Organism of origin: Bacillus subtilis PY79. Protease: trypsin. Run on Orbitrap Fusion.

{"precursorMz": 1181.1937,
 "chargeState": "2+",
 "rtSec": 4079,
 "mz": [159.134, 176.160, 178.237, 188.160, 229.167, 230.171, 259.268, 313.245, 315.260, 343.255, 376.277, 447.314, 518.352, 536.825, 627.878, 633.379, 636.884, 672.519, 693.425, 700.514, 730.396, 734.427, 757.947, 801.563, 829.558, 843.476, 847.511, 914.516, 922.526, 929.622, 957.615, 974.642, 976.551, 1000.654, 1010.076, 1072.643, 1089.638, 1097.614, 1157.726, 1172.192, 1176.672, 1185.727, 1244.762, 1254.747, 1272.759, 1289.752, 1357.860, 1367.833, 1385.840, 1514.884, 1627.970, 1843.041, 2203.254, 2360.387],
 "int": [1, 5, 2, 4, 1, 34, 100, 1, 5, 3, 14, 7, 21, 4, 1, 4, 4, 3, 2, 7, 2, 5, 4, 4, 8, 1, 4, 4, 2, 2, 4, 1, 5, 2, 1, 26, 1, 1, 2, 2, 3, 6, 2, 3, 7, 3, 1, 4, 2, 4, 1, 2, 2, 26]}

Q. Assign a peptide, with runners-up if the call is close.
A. [+229.1629]-LK[+229.1629]EQDLSIELTDAAK[+229.1629] [0.99]

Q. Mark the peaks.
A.
230.171 cleaved tag
1072.643 b5
518.352 y3
376.277 y1
829.558 b3
447.314 y2
700.514 b2
1272.759 b7
1185.727 b6
734.427 y5
315.260 a1
976.551 y7
757.947 b9++
633.379 y4
847.511 y6
636.884 b7++
801.563 a3
1514.884 b9
957.615 b4
1367.833 b8-H2O
1254.747 b7-H2O
343.255 b1
672.519 a2
1176.672 y9
1289.752 y10
1244.762 a7
730.396 internal K[+229.1629]EQD
922.526 b12++
929.622 a4
1385.840 b8
1157.726 a6
1172.192 parent-H2O++
693.425 b8++
627.878 b7-H2O++
1089.638 y8
1010.076 y14++
1627.970 b10